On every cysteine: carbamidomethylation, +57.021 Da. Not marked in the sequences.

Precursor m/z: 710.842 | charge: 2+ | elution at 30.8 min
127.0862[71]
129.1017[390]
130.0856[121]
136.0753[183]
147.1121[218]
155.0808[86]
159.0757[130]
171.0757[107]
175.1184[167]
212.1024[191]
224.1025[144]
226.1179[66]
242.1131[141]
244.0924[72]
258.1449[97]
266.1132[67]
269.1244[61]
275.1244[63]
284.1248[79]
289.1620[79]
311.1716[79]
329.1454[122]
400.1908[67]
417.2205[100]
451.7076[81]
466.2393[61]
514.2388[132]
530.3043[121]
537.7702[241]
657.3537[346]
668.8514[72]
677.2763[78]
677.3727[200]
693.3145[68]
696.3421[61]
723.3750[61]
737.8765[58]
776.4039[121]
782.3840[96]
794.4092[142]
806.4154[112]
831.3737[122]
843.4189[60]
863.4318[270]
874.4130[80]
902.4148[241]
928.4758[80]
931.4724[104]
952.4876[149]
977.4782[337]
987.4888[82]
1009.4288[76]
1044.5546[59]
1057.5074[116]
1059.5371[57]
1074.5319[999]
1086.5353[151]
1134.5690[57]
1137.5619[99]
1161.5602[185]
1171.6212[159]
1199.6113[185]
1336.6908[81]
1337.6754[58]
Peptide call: GTTSPNGEFLQNR
Confidence: almost certain
Competing matches: n/a
Cleavages seen: 11 of 12 | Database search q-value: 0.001
Peak labels: 1074.5319 (y9) | 977.4782 (y8) | 863.4318 (y7) | 537.7702 (y9^2) | 677.3727 (y5) | 1161.5602 (y10) | 175.1184 (y1) | 242.1131 (b3-H2O) | 159.0757 (b2) | 329.1454 (b4-H2O) | 530.3043 (y4) | 1057.5074 (y9-NH3) | 806.4154 (y6) | 417.2205 (y3) | 289.1620 (y2) | 400.1908 (y3-NH3) | 269.1244 (int PNG)
Probable co-eluting peptide: RDQNYPGAIAIHHPNVAEK (3+, m/z 710.70): 147.1121 (y1) | 514.2388 (b4) | 657.3537 (y6) | 831.3737 (b7) | 902.4148 (b8) | 931.4724 (y8) | 1044.5546 (y9) | 1086.5353 (b10) | 1199.6113 (b11)

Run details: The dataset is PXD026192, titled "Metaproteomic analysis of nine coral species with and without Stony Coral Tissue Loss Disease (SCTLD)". Sample details: organism: Dichocoenia stokesii; material: coral nubbin (tissue with skeleton). Cleavage enzyme: trypsin. Which instrument? Orbitrap Fusion Lumos.